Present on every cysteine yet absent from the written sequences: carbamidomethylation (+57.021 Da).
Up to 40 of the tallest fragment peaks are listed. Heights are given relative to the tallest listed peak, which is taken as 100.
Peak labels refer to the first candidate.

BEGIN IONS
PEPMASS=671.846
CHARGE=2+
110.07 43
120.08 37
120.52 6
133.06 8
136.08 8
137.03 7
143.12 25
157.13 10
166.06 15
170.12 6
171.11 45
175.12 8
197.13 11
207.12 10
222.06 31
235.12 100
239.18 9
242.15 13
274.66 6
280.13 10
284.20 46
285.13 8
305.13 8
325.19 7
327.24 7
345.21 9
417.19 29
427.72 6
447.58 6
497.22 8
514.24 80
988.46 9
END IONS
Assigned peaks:
- 133.06: y1
- 280.13: y2
- 417.19: y3
- 514.24: y4
- 988.46: y8
- 171.11: b2
- 284.20: b3
- 497.22: y4-NH3
- 143.12: a2
- 207.12: internal PH-CO
- 235.12: internal PH
- 242.15: internal GLA
- 285.13: internal HF
- 110.07: imm. H
- 120.08: imm. F
First choice: LGLATELMPHFN (99%)
Modified residues: none
Formula: C61H95N15O17S
Calculated mass: 1341.6751 Da
Cleavages seen: 7 of 11
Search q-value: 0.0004
Peptide ends: one end was not made by the enzyme
Order not shown by the fragments: L1-G2, T5-M8

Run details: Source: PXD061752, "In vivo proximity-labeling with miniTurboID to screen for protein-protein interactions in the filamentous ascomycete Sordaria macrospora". The sample was prepared from Sordaria macrospora. Mycelium grown 3 days in BMM, biotin pulse; lysis, Strep-Tactin affinity capture of biotinylated proteins, SDS-PAGE, in-gel trypsin digestion, C18 StageTips; nanoLC C18 on Q Exactive HF, data-dependent top10 HCD; MaxQuant LFQ. The sample: material: mycelium, biotin affinity-enriched proteins; medium: Biomalt maize medium. Cleavage enzyme: trypsin. Instrument: Q Exactive HF. Charge deconvolution was applied to those fragments whose charge was readable.